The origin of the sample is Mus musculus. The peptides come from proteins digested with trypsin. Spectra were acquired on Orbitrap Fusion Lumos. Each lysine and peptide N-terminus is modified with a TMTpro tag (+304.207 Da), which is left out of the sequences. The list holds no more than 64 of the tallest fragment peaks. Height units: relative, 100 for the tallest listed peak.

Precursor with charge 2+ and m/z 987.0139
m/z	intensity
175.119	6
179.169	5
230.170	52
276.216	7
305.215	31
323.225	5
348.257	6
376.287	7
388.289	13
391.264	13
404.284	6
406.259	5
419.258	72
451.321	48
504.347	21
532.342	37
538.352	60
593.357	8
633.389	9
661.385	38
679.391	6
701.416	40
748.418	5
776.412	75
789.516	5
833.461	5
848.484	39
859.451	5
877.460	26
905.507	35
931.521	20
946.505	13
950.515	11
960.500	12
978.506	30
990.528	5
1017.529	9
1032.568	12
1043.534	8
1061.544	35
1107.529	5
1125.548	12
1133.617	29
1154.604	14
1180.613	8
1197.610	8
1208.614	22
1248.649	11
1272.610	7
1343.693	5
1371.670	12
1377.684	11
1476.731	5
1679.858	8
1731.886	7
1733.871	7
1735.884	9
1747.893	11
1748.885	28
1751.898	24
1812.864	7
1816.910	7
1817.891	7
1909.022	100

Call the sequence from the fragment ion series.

The 2+ precursor ion, m/z 987.0139, has neutral mass 1972.013 Da.

Stepping through the y ions from the C-terminus, beginning from water plus a proton (19.018):
y1 451.321: +432.303 = K(+304.21)
y2 538.352: +87.031 = S
y3 701.416: +163.064 = Y
y4 848.484: +147.068 = F
y(n) 1197.610: +349.126 = a gap that may be W + Y (this step gives no order)
End of the y ladder to MH+: 775.41 = an unread stretch

b ladder from the N-terminus, baseline proton = 1.007:
b1 419.258: +418.251 = N with the terminal +304.21
b2 532.342: +113.084 = L/I
b3 661.385: +129.043 = E
b4 776.412: +115.027 = D
b5 877.460: +101.048 = T
b6 978.506: +101.046 = T
b7 1125.548: +147.042 = M(+15.99)
b8 1272.610: +147.062 = F
Taking water and the last b ion from MH+ leaves 682.40 = an unread stretch

Calculated mass 1972.011 Da; matched peptide NIEDTTM(ox)FYSK. Telling L from I takes more than these masses.

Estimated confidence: confident, 99%
Fragment annotation:
451.32,y1
538.35,y2
701.42,y3
848.48,y4
1197.61,y7
419.26,b1
532.34,b2
661.39,b3
776.41,b4
877.46,b5
978.51,b6
1125.55,b7
1272.61,b8
931.52,y5-64
1032.57,y6-64
1133.62,y7-64
1248.65,y8-64
1377.68,y9-64
859.45,b5-18
960.50,b6-18
1061.54,b7-64
1107.53,b7-18
1208.61,b8-64
1371.67,b9-64
391.26,a1
504.35,a2
633.39,a3
748.42,a4
950.52,a6
305.22,cleaved tag